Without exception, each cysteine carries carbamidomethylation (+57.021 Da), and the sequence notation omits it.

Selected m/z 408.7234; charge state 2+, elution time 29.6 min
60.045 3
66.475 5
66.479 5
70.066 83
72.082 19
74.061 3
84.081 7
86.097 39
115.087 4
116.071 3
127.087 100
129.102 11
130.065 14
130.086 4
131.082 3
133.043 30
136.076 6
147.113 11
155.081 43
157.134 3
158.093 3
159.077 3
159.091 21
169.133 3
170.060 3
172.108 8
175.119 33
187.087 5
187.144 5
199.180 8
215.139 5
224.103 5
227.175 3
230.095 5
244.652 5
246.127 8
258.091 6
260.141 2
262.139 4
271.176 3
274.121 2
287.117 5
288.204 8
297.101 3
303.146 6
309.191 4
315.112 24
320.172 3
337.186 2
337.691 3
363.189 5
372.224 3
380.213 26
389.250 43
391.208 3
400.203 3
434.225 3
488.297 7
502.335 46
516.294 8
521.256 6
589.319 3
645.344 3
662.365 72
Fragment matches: 175.12 y1 +R | 288.20 y2 +I | 389.25 y3 +T | 502.34 y4 +I | 662.37 y5 +C | 380.21 y6²⁺ +P | 155.08 b2 +GP | 315.11 b3 +C | 158.09 y1-NH3 | 271.18 y2-NH3 | 372.22 y3-NH3 | 645.34 y5-NH3 | 297.10 b3-H2O | 127.09 a2 | 287.12 a3 | 187.14 internal IT-CO | 215.14 internal IT | 230.10 internal PC-CO | 246.13 internal CI-CO | 258.09 internal PC | 274.12 internal CI | 70.07 Imm-P | 74.06 Imm-T | 86.10 Imm-L/I | 133.04 Imm-C(cam)
Peptide: GPCITIR
Confidence: firm, 99%
Precursor mass error: -0.1 ppm
Matched intensity: 73%
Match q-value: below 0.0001
Neutral mass: 815.432 Da

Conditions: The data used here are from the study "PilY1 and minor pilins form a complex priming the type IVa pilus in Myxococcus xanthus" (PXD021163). The sample was prepared from Myxococcus xanthus DK 1622. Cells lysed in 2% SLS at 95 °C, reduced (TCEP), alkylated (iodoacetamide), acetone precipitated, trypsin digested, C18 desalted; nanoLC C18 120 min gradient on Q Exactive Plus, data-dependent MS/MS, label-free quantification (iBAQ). Recorded for this sample: strain: DK1622 derivative. Cleaved with trypsin.